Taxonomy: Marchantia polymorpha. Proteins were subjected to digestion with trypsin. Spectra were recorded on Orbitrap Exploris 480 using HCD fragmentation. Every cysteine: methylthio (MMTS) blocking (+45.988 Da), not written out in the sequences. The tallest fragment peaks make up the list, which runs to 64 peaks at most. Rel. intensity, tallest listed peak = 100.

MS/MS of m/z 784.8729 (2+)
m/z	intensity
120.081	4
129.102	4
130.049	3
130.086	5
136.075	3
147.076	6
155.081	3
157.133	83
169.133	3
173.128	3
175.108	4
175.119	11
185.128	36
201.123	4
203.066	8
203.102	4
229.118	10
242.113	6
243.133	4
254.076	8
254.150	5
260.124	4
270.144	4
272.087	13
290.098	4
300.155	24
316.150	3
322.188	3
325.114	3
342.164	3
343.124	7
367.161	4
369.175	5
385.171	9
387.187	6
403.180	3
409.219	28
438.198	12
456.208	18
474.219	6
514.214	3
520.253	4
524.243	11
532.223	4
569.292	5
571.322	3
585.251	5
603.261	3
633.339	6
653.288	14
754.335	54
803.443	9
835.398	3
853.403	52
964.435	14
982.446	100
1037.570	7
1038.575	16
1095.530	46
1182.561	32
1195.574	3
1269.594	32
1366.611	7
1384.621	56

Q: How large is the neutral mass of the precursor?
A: Applying (m/z − 1.00728) × 2 yields 1567.731 Da.

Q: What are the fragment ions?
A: {"175.119": "y1", "322.188": "y2", "409.219": "y3", "524.243": "y4", "653.288": "y5", "754.335": "y6", "853.403": "y7", "982.446": "y8", "1095.530": "y9", "1182.561": "y10", "1269.594": "y11", "1384.621": "y12", "185.128": "b2", "300.155": "b3", "387.187": "b4", "474.219": "b5", "835.398": "y7-H2O", "964.435": "y8-H2O", "1366.611": "y12-H2O", "369.175": "b4-H2O", "456.208": "b5-H2O", "569.292": "b6-H2O", "157.133": "a2", "173.128": "int(SI-CO)", "201.123": "int(SI)", "203.066": "int(DS)", "229.118": "int(ID)", "243.133": "int(IE)", "272.087": "int(DSS-H2O)", "290.098": "int(DSS)", "316.150": "int(IDS)", "403.180": "int(IDSS)", "120.081": "F immonium"}

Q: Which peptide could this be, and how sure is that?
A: AIDSSIEVTEDSFR
Chance of being right: 0.99